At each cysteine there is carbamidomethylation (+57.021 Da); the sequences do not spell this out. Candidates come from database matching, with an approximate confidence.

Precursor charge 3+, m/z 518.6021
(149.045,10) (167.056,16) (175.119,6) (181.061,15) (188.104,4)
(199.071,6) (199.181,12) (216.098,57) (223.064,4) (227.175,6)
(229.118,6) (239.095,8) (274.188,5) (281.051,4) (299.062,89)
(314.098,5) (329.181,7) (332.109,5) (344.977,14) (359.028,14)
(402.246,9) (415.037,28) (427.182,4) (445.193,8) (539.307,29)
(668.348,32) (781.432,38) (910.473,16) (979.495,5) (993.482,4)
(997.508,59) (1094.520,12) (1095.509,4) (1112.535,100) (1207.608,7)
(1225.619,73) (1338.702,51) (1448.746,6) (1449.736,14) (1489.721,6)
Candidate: SQILDSEIEHQVR
Reliability: very high, 99%
Modified residues: none
Chemical formula: C65H108N20O24
Error: -0.0 ppm
Explained intensity: 73%
Cleavages seen: 11 of 12
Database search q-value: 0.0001
Observed mass: 1552.784 Da
Peak assignments:
(149.045,10)(n/a) (167.056,16)(n/a) (175.119,6)(y1) (181.061,15)(n/a) (188.104,4)(a2)
(199.071,6)(b2-NH3) (199.181,12)(internal IL-CO) (216.098,57)(b2) (223.064,4)(n/a) (227.175,6)(internal IL)
(229.118,6)(internal LD) (239.095,8)(n/a) (274.188,5)(y2) (281.051,4)(n/a) (299.062,89)(n/a)
(314.098,5)(internal DSE-H2O) (329.181,7)(b3) (332.109,5)(internal DSE) (344.977,14)(n/a) (359.028,14)(n/a)
(402.246,9)(y3) (415.037,28)(n/a) (427.182,4)(n/a) (445.193,8)(internal LDSE) (539.307,29)(y4)
(668.348,32)(y5) (781.432,38)(y6) (910.473,16)(y7) (979.495,5)(y8-H2O) (993.482,4)(n/a)
(997.508,59)(y8) (1094.520,12)(y9-H2O) (1095.509,4)(y9-NH3) (1112.535,100)(y9) (1207.608,7)(y10-H2O)
(1225.619,73)(y10) (1338.702,51)(y11) (1448.746,6)(y12-H2O) (1449.736,14)(y12-NH3) (1489.721,6)(n/a)

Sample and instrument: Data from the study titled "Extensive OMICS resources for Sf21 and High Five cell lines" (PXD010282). The study's record names Spodoptera frugiperda and Trichoplusia ni. Sample details: strain: High Five; material: cells; extract: tryptic peptides, high pH reversed-phase prefractionated; method: MaxQuant Andromeda peak list, HCD FTMS. The peptides come from proteins digested with trypsin. Processing: isotope clusters collapsed and converted to charge 1; other peaks left as measured.